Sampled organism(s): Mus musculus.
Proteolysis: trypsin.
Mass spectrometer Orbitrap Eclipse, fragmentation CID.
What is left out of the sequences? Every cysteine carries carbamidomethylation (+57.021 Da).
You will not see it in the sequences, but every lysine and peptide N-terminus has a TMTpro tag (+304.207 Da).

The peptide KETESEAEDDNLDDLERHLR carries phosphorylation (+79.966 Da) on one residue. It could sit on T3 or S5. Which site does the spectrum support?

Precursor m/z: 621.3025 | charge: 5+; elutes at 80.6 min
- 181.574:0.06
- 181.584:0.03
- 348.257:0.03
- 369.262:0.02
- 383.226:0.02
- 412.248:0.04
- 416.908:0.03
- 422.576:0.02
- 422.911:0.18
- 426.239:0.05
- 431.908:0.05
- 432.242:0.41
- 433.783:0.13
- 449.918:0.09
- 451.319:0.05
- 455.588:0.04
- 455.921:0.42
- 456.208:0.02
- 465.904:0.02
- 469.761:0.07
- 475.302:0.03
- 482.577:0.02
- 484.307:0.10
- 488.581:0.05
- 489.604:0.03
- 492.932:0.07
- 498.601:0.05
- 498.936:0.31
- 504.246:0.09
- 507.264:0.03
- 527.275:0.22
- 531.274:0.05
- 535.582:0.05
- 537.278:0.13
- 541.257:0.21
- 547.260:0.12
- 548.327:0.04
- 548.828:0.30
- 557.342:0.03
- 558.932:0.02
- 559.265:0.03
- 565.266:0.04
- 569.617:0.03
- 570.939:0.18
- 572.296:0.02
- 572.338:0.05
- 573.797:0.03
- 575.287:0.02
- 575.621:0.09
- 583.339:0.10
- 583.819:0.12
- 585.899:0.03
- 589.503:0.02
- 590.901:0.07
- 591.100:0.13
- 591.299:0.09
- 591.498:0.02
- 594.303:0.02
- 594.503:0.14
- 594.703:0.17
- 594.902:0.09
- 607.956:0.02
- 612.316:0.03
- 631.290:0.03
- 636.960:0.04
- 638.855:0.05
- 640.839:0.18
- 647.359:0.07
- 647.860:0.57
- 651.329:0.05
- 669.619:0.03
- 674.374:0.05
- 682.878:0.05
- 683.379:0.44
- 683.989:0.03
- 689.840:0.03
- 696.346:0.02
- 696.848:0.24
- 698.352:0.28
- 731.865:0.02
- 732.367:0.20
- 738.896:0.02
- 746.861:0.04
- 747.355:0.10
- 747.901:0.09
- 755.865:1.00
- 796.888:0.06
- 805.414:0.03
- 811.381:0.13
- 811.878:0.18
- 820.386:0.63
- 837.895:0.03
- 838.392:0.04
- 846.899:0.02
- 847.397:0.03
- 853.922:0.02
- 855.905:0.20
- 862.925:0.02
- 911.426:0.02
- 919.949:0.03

The site of modification is S5; the peptide is KETES(+79.97)EAEDDNLDDLERHLR. What is seen for b3^2 at 484.307, b4^2 at 548.828 and y16^3 at 669.619 fits S5 and does not fit T3.

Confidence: highly likely
Competing matches: KET(+79.97)ESEAEDDNLDDLERHLR, less likely
Fragment matches, taking the likeliest candidate: b1^2 at 369.262; y6^2 at 412.248; b2^2 at 433.783; y11^3 at 465.904; y7^2 at 469.761; b3-18^2 at 475.302; b3^2 at 484.307; y12^3 at 504.246; y8^2 at 527.275; y13^3 at 547.260; b4^2 at 548.828; y14^3 at 570.939; b5-98^2 at 583.339; y9^2 at 583.819; y10^2 at 640.839; b6-98^2 at 647.860; y16^3 at 669.619; b7-98^2 at 683.379; y11-17^2 at 689.840; b6^2 at 696.848; y11^2 at 698.352; b7^2 at 732.367; y12-18^2 at 746.861; y12-17^2 at 747.355; b8-98^2 at 747.901; y12^2 at 755.865; b8^2 at 796.888; b9-98^2 at 805.414; y13-18^2 at 811.381; y13-17^2 at 811.878; y13^2 at 820.386; y14-18^2 at 846.899; y14-17^2 at 847.397; y14^2 at 855.905; b10-98^2 at 862.925; y15-18^2 at 911.426; b11-98^2 at 919.949